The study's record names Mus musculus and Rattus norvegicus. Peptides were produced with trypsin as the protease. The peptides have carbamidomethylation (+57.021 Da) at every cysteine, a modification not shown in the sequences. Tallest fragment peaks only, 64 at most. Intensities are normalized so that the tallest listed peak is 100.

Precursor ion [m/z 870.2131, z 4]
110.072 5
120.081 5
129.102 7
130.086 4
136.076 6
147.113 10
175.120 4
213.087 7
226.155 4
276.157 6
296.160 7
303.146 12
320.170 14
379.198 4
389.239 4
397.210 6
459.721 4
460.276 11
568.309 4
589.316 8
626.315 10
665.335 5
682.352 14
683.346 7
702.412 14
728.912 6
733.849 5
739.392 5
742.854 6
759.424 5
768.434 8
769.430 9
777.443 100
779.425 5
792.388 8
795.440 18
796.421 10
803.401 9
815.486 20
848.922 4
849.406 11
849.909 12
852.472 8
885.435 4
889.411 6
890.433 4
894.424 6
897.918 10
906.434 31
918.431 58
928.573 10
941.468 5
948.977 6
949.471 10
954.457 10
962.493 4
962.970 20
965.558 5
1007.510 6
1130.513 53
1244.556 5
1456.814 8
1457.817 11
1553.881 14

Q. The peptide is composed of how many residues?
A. 31 residues in total.

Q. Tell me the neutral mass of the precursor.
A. It comes to 3476.823 Da, via (m/z − 1.00728) × 4.

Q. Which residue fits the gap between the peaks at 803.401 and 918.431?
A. The residue mass of aspartate (D) is 115.027, which matches the gap of 115.030.

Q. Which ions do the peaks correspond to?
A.
y1 +K: 147.113
y2 +E: 276.157
y3 +L: 389.239
y4 +A: 460.276
y5 +E: 589.316
y6 +L: 702.412
y7 +L: 815.486
y8 +I: 928.573
y13: 1456.814
y13++: 728.912
y14 +P: 1553.881
y14++: 777.443
b2 +YR: 320.170
b7: 803.401
b8 +D: 918.431
b8++: 459.721
b10 +PD: 1130.513
b13++ +PKE: 742.854
b14++ +V: 792.388
b15++ +N: 849.406
b16++ +N: 906.434
b17++ +I: 962.970
y1-H2O: 129.102
y1-NH3: 130.086
y14-H2O++: 768.434
b2-NH3: 303.146
b13-H2O++: 733.849
b16-NH3++: 897.918
b17-NH3++: 954.457
a8: 890.433
internal DP: 213.087
internal PK: 226.155
internal PPT: 296.160
internal PPTT: 397.210
internal PKEVN: 568.309
internal PPTTTQ: 626.315
internal PKEVNN: 682.352
Imm-Y: 136.076
b15++ iso1: 849.909
y13 iso1: 1457.817

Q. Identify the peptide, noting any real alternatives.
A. YRPLGSEDPDPKEVNNIPPTTTQILLEALEK - fairly high, 90%

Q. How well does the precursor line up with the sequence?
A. The deviation from the calculated m/z of 870.2082 is +5.6 ppm.

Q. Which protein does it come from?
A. Receptor-type tyrosine-protein phosphatase S (Ptprs, B0V2N1, Mus musculus), residues 645 to 675 (not unique: other genes encoding it, 2).